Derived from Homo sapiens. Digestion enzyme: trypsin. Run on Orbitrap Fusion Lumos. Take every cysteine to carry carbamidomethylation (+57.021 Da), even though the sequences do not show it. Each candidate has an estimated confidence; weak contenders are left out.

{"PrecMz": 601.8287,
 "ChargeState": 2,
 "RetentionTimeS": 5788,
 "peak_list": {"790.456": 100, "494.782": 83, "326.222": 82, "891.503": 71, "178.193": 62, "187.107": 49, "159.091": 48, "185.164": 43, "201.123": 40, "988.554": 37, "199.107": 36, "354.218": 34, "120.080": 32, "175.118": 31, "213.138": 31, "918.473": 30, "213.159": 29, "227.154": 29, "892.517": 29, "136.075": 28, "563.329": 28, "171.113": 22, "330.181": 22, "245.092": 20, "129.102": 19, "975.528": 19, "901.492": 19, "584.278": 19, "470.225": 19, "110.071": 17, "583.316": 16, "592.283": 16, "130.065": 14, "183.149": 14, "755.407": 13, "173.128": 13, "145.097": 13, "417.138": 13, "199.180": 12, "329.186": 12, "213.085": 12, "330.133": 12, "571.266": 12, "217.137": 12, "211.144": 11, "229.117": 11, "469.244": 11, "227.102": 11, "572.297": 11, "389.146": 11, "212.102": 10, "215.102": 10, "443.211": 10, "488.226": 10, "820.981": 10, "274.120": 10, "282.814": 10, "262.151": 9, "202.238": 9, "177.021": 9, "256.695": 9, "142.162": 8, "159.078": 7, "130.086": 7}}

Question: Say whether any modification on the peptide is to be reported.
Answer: No.

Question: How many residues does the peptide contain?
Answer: Length: 11 residues.

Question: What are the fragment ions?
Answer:
175.12 → y1 +R
563.33 → y4 +FQL
790.46 → y7 +GGI
891.50 → y8 +T
988.55 → y9 +P
494.78 → y9²⁺
215.10 → b2 +DV
470.23 → b5 +PTG
187.11 → a2
120.08 → imm F

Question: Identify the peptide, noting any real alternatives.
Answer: DVPTGGIFQLR, secure

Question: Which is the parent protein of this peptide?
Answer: Kinesin-like protein KIF13B (KIF13B, Q9NQT8), residues 1014 to 1024.